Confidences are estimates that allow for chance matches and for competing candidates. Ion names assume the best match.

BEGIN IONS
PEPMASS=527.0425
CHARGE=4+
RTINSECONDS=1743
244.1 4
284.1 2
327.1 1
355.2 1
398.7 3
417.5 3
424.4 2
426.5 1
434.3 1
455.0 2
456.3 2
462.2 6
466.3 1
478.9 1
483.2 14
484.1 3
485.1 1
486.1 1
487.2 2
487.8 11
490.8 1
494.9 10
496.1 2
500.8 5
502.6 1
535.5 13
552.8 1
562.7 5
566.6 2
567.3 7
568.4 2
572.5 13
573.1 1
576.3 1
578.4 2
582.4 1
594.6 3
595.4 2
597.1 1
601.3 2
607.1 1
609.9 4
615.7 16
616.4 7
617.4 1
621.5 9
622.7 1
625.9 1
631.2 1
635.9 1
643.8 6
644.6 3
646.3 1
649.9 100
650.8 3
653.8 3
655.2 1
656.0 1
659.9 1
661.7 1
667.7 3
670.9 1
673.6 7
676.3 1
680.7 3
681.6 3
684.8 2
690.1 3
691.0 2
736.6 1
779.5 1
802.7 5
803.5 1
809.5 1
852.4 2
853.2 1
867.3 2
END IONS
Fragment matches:
ion	m/z
y2	244.1
y5 2+	284.1
y14 3+	535.5
y5	567.3
y5 13C	568.4
y15-H2O 3+ or b16-H2O 3+	572.5
b17 3+	621.5
y17 3+	649.9
y12 2+	690.1
y14 2+	802.7
First choice: SATIEPKEVKPETKPPEPK, probability 99%
Error: -0.3 ppm | Explained intensity: 46% | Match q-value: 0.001 | Protein: Gamma-aminobutyric acid receptor subunit alpha-1 (Gabra1, P62812) | Location: 391-409 | Protein's organism: Mus musculus | Observed mass: 2104.141 Da

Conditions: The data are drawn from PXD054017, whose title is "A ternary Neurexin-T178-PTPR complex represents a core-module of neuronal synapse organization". The study covers Mus musculus and Rattus norvegicus. The proteins underwent trypsin digestion. Fragment tolerance: 0.5 m/z.